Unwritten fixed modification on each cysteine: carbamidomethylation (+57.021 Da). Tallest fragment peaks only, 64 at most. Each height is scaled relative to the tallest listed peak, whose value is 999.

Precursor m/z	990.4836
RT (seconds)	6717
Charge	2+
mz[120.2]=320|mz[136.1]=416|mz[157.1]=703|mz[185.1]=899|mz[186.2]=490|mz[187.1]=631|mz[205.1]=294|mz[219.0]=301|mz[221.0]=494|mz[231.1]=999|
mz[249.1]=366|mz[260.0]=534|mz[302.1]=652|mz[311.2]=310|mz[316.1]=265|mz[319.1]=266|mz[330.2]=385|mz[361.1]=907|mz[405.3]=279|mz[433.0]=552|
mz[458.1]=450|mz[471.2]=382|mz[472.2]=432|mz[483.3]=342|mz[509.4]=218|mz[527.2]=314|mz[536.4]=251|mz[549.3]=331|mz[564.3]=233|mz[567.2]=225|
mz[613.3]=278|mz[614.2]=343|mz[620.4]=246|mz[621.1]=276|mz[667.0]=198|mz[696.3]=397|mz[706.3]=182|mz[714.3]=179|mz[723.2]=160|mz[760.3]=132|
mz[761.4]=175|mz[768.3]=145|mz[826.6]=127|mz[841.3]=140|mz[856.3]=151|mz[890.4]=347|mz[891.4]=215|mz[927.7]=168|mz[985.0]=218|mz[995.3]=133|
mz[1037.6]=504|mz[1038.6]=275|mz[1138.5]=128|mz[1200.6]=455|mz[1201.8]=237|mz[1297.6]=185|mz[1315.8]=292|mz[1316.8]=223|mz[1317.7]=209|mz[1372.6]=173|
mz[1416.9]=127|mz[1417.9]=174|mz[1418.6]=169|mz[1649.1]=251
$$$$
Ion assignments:
mz,ion
120.2,imm(F)
136.1,imm(Y)
157.1,a_2
185.1,b_2
260.0,y_2
361.1,y_3
405.3,a_4
433.0,b_4
536.4,a_5
564.3,b_5
620.4,y_5
890.4,y_8
891.4,y_8+i
1037.6,y_9
1038.6,y_9+i
1200.6,y_10
1297.6,y_11-18
1315.8,y_11
1316.8,y_11+i
Candidate: LAFTMTDYFGNVMQTLK - 0.99
Precursor error: -0.3 ppm; Intensity explained: 38%; Bond coverage: 10 of 16; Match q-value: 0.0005; Residues the ladder does not order: L1-A2, F3-T4, G10-V12, M13-Q14, L16-K17

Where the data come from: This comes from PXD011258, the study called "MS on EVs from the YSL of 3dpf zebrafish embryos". The sample was taken from Danio rerio. Protein digestion was performed with trypsin. Run on LTQ Orbitrap, fragmented with HCD. Fragments were measured at unit resolution, so match them within 0.5 m/z.